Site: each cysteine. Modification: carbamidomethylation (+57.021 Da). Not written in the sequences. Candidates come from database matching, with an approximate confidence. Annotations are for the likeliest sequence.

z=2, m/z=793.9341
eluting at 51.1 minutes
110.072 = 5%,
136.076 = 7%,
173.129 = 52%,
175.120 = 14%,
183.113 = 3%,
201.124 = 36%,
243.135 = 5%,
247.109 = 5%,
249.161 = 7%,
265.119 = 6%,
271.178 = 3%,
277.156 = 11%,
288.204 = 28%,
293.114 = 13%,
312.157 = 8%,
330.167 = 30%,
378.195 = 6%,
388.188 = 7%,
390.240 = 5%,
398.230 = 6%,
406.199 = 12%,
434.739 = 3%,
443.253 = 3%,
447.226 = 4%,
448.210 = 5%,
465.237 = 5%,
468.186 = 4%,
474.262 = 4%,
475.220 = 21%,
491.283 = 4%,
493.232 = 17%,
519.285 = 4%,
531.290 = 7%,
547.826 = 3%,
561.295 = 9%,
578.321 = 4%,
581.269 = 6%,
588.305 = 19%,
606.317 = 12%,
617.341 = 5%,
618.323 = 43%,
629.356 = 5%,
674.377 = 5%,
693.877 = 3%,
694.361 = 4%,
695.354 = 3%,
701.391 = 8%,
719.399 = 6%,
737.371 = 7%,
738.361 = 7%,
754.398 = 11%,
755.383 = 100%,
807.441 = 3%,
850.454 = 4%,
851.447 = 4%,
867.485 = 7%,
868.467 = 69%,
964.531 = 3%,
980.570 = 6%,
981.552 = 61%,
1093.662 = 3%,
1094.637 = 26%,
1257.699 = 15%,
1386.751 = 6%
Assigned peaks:
| m/z | ion |
|---|---|
| 175.120 | y1 +R |
| 288.204 | y2 +L |
| 531.290 | y4 +NQ(+0.98) |
| 618.323 | y5 +S |
| 755.383 | y6 +H |
| 378.195 | y6²⁺ |
| 868.467 | y7 +L |
| 434.739 | y7²⁺ |
| 981.552 | y8 +L |
| 491.283 | y8²⁺ |
| 1094.637 | y9 +L |
| 547.826 | y9²⁺ |
| 1257.699 | y10 +Y |
| 629.356 | y10²⁺ |
| 1386.751 | y11 +E |
| 693.877 | y11²⁺ |
| 201.124 | b2 +SL |
| 330.167 | b3 +E |
| 493.232 | b4 +Y |
| 606.317 | b5 +L |
| 719.399 | b6 +L |
| 271.178 | y2-NH3 |
| 737.371 | y6-H2O |
| 738.361 | y6-NH3 |
| 850.454 | y7-H2O |
| 851.447 | y7-NH3 |
| 964.531 | y8-NH3 |
| 183.113 | b2-H2O |
| 312.157 | b3-H2O |
| 475.220 | b4-H2O |
| 588.305 | b5-H2O |
| 701.391 | b6-H2O |
| 173.129 | a2 |
| 465.237 | a4 |
| 578.321 | a5 |
| 243.135 | internal-LE |
| 249.161 | internal-YL-CO |
| 265.119 | internal-EY-CO |
| 277.156 | internal-YL |
| 293.114 | internal-EY |
| 388.188 | internal-LEY-H2O |
| 390.240 | internal-YLL |
| 406.199 | internal-LEY |
| 468.186 | internal-HSNQ(+0.98) |
| 519.285 | internal-LEYL |
| 110.072 | H immonium |
| 136.076 | Y immonium |
Suggested sequence: SLEYLLLHSNQ(+0.98)LR, probability 80% / SLEYLLLHSN(+0.98)QLR, probability 15%
Source protein: Podocan (PODN, Q7Z5L7); Position in protein: 334-346

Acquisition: organism=Homo sapiens. The proteins were cleaved with trypsin. MS/MS fragmentation: HCD.